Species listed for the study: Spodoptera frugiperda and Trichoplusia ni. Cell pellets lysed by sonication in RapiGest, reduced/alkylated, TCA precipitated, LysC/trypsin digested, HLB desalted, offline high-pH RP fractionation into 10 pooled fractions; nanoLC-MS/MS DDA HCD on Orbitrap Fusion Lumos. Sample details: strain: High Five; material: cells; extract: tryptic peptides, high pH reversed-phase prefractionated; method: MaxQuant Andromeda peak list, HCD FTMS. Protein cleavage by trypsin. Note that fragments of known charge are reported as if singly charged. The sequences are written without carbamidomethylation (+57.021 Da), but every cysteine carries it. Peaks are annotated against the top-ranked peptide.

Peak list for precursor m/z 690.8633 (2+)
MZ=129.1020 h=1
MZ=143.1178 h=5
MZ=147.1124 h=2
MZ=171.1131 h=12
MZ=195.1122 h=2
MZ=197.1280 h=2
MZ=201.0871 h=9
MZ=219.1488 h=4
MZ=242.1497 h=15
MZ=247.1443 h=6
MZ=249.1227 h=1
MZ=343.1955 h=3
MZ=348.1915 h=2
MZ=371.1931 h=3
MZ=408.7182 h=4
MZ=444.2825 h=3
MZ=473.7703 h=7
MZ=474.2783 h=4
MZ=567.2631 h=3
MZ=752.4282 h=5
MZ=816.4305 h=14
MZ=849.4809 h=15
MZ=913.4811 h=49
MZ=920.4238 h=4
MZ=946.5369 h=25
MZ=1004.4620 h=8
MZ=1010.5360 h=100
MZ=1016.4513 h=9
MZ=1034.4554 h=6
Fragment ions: 129.1020 [y1-H2O+], 143.1178 [a2+], 147.1124 [y1+], 171.1131 [b2+], 195.1122 [internal PP], 201.0871 [internal AE], 242.1497 [b3+], 343.1955 [a4+], 371.1931 [b4+], 408.7182 [y7++], 444.2825 [y4+], 567.2631 [internal PPPQM[Oxidation]], 752.4282 [y7-CH4SO+], 816.4305 [y7+], 849.4809 [y8-CH4SO+], 913.4811 [y8+], 920.4238 [b9-NH3+], 946.5369 [y9-CH4SO+], 1010.5360 [y9+]
Candidate: GLAEPPPQM[Oxidation]PSIK (almost certain, 99%)
Chemical formula: C61H101N15O19S | Monoisotopic mass: 1379.7119 Da | Bond coverage: 7 of 12 | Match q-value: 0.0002 | Measured neutral mass: 1379.712 Da